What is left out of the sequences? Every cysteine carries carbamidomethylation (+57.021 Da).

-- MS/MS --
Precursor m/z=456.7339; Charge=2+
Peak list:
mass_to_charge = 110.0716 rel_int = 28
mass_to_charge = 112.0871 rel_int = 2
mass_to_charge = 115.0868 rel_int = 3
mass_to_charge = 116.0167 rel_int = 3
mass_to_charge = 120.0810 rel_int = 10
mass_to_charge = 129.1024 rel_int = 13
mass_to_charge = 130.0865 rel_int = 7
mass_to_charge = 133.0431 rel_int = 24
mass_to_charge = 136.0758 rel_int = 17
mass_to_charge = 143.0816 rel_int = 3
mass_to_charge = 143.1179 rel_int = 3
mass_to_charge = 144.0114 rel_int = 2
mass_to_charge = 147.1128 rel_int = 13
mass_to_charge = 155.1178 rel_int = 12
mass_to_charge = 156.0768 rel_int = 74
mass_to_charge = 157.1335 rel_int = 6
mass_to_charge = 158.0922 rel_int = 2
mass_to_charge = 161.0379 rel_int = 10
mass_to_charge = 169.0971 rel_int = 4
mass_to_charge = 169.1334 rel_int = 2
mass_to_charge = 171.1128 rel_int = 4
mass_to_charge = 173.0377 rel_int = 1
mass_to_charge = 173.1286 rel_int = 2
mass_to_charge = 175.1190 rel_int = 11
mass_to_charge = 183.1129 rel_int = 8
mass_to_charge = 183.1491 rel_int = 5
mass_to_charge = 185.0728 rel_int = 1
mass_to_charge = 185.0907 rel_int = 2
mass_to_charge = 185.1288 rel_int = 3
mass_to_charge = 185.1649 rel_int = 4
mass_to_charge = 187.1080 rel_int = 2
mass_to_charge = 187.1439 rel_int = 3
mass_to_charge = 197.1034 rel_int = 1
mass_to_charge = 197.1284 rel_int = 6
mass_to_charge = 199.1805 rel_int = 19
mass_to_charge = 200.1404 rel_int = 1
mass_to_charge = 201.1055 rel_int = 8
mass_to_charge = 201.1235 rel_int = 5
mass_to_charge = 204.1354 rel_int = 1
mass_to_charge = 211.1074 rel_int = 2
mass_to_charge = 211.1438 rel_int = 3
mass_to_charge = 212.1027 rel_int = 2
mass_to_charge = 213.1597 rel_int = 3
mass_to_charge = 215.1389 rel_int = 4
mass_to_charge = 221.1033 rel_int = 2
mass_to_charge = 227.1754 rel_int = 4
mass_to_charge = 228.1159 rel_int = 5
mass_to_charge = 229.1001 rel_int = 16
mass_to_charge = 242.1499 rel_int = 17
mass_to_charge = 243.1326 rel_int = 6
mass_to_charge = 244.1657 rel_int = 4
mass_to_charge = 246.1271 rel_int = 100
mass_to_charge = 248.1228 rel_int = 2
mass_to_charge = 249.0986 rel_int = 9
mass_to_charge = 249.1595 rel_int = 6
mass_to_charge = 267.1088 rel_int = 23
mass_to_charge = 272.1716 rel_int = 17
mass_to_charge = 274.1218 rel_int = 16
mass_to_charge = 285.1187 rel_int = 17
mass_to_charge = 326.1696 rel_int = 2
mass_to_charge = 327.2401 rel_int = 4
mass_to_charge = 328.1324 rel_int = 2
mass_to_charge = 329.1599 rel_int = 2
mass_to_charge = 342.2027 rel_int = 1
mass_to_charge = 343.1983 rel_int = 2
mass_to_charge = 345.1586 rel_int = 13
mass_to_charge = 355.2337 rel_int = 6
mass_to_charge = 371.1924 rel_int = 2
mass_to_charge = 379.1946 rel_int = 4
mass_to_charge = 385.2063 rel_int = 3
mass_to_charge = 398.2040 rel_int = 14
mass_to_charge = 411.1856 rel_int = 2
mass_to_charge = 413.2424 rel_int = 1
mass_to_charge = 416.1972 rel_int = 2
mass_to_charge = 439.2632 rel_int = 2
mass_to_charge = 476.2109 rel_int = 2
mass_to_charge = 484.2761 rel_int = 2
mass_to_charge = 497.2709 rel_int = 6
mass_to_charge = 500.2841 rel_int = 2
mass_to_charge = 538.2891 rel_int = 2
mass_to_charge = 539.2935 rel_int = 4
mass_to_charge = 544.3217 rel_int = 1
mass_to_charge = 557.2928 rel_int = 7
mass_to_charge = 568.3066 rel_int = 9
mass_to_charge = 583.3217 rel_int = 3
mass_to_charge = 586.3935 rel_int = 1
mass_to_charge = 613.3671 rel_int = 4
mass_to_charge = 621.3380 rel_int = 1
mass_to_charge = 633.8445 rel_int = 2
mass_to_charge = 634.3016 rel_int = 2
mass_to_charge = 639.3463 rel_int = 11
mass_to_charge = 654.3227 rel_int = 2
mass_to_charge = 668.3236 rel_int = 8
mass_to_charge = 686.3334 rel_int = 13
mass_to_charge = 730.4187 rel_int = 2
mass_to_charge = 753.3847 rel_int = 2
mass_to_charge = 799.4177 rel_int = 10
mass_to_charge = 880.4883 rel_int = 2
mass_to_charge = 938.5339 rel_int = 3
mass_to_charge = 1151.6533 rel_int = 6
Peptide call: CLAAVLEH
Conf.: secure
Modifications: only the fixed ones
Molecular formula: C39H65N11O12S
Monoisotopic mass: 911.4535 Da
Error: -0.3 ppm
Intensity explained: 54%
Specificity: one end was not made by the enzyme
Residues the ladder does not order: C1-L2
Fragment annotation: {"246.1271": "a2", "156.0768": "y1", "110.0716": "imm H", "133.0431": "a1", "267.1088": "y2-18", "285.1187": "y2", "242.1499": "int AAV", "274.1218": "b2", "398.2040": "y3", "345.1586": "b3", "639.3463": "y6", "568.3066": "y5", "497.2709": "y4", "243.1326": "int LE", "157.1335": "int LA-28", "355.2337": "int LAAV", "171.1128": "int AV", "215.1389": "int LE-28", "185.1649": "int VL-28", "115.0868": "int AA-28", "185.1288": "int LA", "213.1597": "int VL", "143.1179": "int AV-28", "143.0816": "int AA", "416.1972": "b4", "621.3380": "y6-18", "342.2027": "int VLE", "413.2424": "int AVLE"}

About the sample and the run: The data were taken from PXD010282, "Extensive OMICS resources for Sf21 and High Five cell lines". Organisms in this study: Spodoptera frugiperda and Trichoplusia ni. Experimental condition: strain: Sf21; material: cells; extract: tryptic peptides, high pH reversed-phase prefractionated; method: MaxQuant Andromeda peak list, HCD FTMS. The protein sample was treated with trypsin for digestion. Fragment peaks have been charge-reduced to 1+ wherever their charge could be determined.